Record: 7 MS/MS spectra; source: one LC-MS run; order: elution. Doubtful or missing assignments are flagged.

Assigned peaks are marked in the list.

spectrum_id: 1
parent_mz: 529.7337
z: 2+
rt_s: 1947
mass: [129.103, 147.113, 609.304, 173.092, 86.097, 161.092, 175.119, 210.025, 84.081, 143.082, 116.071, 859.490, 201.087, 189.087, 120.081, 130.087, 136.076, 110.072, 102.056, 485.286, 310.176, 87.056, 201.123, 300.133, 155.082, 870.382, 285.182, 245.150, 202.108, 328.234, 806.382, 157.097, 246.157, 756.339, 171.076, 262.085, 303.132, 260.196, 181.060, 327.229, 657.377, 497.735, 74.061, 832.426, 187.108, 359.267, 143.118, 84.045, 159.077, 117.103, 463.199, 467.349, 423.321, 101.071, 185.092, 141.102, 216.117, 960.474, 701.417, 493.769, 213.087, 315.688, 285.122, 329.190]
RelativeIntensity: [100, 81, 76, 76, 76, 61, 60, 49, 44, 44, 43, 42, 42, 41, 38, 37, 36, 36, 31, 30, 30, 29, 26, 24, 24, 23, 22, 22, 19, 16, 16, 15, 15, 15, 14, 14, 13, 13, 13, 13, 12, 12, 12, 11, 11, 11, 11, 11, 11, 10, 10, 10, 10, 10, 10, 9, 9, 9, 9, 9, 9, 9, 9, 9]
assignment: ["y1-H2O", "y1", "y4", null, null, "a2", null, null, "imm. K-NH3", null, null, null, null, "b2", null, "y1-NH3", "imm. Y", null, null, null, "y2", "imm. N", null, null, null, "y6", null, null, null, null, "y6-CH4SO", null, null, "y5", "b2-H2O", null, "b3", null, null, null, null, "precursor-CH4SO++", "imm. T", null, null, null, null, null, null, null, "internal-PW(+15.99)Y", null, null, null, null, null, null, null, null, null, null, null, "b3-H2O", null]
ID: STNM(+15.99)PW(+15.99)YK [0.60] / STNM(+15.99)P(+15.99)WYK [0.15] / anything else [0.25]

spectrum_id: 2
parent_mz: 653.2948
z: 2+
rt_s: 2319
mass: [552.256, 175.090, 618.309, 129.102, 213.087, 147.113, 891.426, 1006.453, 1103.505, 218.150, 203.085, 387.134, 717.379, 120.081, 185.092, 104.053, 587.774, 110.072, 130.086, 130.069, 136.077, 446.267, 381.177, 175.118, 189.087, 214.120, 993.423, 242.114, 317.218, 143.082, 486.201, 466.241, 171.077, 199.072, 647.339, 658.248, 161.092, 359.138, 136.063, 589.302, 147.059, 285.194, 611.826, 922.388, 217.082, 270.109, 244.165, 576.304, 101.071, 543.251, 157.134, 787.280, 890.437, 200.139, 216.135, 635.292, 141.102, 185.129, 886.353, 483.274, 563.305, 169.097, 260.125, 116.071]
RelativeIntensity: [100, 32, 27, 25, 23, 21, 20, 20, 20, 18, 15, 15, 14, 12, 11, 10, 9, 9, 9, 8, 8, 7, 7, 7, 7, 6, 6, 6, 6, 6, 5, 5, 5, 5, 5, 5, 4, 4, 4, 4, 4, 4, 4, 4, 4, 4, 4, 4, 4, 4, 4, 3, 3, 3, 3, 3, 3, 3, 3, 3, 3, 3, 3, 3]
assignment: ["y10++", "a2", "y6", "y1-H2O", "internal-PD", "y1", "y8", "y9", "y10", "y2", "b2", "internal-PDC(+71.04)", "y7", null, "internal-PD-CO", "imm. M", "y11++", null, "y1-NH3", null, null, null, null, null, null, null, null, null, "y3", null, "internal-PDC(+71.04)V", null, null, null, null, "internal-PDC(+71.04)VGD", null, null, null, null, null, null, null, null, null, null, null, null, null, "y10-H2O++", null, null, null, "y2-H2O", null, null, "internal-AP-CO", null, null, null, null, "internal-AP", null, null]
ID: MAPDC(+71.04)VGDEVAK [0.75] / anything else [0.25]

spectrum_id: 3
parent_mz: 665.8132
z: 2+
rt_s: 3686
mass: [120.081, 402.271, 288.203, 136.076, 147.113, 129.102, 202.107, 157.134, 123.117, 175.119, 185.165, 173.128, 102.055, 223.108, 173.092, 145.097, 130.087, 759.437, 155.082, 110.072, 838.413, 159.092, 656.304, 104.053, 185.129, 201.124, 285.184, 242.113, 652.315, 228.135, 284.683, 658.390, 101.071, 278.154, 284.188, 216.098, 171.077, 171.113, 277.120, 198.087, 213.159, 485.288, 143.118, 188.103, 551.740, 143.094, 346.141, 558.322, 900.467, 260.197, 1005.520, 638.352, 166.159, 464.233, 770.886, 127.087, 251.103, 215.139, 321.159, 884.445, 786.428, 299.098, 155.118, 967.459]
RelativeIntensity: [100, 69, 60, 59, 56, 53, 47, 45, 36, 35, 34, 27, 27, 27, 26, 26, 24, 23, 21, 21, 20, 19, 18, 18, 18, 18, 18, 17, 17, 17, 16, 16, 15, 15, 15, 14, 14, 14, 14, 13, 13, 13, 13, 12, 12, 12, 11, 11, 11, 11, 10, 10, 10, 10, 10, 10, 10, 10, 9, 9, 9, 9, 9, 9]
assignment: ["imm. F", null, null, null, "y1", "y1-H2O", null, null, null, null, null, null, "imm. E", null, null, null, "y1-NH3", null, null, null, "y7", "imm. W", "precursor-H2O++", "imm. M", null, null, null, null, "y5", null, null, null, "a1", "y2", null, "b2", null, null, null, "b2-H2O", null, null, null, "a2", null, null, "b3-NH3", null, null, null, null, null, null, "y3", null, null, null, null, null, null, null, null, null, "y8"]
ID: QSFESVSTWMK picked at isotope +1 [0.99]
Modifications: none
Monoisotopic mass: 1328.6071 Da
Share of listed intensity explained: 33%
Species: Ectocarpus siliculosus
Residues the ladder does not order: Q1-S2, S5-V6, S7-T8

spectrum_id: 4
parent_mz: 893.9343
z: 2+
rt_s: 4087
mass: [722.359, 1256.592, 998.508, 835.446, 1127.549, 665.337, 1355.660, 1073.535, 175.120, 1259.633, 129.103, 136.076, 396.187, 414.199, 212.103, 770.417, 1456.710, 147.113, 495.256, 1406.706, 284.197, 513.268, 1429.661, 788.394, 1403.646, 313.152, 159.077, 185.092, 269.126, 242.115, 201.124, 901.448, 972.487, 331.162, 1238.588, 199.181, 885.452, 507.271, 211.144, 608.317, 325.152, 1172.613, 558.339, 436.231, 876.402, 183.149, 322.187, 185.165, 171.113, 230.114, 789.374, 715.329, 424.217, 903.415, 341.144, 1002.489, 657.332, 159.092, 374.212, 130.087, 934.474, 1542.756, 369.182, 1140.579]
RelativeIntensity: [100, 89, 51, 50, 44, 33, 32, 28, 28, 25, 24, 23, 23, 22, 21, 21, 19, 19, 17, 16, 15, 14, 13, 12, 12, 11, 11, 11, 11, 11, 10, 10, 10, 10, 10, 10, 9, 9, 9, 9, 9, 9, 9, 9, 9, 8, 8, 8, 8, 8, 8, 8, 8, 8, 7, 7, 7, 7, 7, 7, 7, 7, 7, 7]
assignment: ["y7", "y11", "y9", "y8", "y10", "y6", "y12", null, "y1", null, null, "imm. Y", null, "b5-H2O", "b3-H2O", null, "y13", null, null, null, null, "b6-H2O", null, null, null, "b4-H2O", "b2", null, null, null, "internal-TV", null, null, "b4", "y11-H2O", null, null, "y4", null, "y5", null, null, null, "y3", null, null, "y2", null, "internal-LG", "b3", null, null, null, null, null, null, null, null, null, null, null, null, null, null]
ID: ASATTVEEYLGGTANFR [0.99]
Modifications: none
Monoisotopic mass: 1785.8533 Da
Share of listed intensity explained: 58%
Species: Ectocarpus siliculosus
Peptide ends: one end was not made by the enzyme
Residues the ladder does not order: A1-S2

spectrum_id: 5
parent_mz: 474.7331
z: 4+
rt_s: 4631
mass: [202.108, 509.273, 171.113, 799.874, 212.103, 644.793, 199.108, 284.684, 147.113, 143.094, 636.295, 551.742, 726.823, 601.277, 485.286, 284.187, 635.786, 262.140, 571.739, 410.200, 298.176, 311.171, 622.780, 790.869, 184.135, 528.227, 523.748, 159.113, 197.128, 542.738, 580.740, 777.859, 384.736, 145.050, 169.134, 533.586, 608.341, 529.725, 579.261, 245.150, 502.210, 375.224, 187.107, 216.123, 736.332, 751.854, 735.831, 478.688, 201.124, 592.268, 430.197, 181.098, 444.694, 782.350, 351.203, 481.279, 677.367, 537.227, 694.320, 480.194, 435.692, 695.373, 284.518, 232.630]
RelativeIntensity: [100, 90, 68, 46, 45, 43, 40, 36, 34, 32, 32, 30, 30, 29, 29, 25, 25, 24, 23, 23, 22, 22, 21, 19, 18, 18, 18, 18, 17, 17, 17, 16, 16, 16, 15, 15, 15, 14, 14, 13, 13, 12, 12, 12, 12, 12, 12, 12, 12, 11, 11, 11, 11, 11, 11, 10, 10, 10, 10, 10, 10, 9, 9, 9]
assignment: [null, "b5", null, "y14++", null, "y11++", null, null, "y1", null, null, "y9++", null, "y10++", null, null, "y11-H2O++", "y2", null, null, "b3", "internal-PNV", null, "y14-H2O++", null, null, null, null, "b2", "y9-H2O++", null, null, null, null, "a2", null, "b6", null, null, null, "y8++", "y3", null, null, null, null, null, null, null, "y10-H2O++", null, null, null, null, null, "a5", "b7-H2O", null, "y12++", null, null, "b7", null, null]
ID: VPTPNVSVVDLTC(+57.02)TLDK and a calcium ion in place of two protons (+37.947 Da), position not fixed by the fragments [0.90]
Species: Ectocarpus siliculosus

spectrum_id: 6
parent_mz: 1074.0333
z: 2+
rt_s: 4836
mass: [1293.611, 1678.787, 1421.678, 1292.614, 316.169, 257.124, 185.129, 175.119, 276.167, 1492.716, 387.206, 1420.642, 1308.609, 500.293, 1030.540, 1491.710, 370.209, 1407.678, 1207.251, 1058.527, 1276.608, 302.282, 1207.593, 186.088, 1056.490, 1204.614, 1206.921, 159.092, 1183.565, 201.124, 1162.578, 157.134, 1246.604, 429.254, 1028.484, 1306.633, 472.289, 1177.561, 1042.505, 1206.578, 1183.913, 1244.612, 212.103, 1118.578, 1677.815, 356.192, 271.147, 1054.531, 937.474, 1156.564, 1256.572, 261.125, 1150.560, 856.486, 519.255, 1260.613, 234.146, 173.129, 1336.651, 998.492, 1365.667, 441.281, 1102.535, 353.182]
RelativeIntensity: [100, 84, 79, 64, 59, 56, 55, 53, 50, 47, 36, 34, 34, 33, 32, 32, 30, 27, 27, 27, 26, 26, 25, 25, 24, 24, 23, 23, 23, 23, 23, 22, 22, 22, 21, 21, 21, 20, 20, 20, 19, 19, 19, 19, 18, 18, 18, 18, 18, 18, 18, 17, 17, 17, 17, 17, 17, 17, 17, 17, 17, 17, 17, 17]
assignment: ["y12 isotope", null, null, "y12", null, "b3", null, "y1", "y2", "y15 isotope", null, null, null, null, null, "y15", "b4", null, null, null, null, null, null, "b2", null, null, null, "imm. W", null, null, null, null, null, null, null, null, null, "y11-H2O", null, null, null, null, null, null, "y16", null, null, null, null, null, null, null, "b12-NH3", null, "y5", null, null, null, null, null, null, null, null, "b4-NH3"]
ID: ANALVWAGAPSEEFIAGADTR picked at isotope +1 [0.99]
Modifications: none
Monoisotopic mass: 2145.0491 Da
Share of listed intensity explained: 31%
Species: Ectocarpus siliculosus
Residues the ladder does not order: A1-N2, A7-A9, P10-A16, G17-D19

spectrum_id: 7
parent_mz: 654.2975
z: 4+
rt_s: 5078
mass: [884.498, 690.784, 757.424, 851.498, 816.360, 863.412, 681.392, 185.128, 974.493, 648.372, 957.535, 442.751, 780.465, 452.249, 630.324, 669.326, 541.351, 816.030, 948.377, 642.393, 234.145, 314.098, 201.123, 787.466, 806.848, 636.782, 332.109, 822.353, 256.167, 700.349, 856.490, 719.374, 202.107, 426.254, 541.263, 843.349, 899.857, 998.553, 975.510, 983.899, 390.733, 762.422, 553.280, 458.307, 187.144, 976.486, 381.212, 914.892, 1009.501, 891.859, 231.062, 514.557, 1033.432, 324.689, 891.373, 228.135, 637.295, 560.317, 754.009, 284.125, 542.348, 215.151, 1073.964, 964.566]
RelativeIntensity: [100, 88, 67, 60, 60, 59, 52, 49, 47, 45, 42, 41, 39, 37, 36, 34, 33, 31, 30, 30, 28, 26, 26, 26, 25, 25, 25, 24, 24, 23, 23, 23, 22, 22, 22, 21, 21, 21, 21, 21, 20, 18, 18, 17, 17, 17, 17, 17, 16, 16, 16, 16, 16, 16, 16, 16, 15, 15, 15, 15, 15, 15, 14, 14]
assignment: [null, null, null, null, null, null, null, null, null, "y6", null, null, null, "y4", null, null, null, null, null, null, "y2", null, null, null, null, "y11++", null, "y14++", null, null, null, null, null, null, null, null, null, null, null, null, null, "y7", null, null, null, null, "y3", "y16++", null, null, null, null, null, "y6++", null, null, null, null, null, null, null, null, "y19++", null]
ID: APGELGNFGQAWNPYPDNPVAFSK + a calcium ion in place of two protons (+37.947 Da) (site open) [0.40] / anything else [0.60]

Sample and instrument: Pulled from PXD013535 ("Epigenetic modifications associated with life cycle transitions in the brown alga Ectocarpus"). Sample source (organism): Ectocarpus siliculosus. The study surveys histone post-translational modifications in the brown alga Ectocarpus by mass spectrometry of gel-purified histones. It combines this census with ChIP-seq and RNA-seq of sporophyte and gametophyte generations to relate histone marks to generation-biased gene expression. The deposited runs are identification runs. Conditions of this sample: strain: Ec32; material: histones from isolated nuclei; extract: acid-extracted histones, SDS-PAGE gel band, protease digest. The digesting enzyme was trypsin. Setup: Q Exactive HF-X, HCD.